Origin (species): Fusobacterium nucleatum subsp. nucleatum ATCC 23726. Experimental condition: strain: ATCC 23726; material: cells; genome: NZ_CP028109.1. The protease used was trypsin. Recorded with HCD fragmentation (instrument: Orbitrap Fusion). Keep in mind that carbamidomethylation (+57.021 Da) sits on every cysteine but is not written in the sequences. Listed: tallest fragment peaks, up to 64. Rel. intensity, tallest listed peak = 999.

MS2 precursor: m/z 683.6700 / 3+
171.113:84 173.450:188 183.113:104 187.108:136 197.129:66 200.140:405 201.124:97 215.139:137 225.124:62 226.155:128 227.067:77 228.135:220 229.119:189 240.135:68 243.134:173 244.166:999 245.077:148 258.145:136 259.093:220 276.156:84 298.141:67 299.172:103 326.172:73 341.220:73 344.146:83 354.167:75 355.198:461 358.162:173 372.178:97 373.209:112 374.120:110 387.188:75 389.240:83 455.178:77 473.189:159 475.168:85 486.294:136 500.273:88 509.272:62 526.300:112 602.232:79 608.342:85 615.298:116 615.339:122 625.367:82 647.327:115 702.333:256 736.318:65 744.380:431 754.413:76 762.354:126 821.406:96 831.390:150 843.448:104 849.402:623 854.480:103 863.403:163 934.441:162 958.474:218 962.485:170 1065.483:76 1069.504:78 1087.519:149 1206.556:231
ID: KEEIDSFLEDVEEIEPK (almost certain)
Molecular formula: C90H141N19O35
Monoisotopic mass: 2047.9837 Da
Mass error: +2.2 ppm
Matched intensity: 68%
Protein's organism: Fusobacterium nucleatum
Neutral mass: 2047.988 Da
Fragment matches: y3++ 187.108, internal ID-CO 201.124, internal EI-CO 215.139, internal EI-H2O 225.124, y2-H2O 226.155, internal ED-H2O 227.067, internal ID 229.119, b2-H2O 240.135, internal EI 243.134, y2 244.166, internal ED 245.077, b2 258.145, internal EE 259.093, internal EDV 344.146, internal EEI-H2O 354.167, y3-H2O 355.198, internal EID 358.162, internal EEI 372.178, y3 373.209, b3 387.188, internal EDVE 473.189, y4 486.294, b4 500.273, b5 615.298, y5 615.339, b6 702.333, y6 744.380, a7 821.406, b7-H2O 831.390, y7 843.448, b7 849.402, y8 958.474, b8 962.485, y9-H2O 1069.504, y9 1087.519, b10 1206.556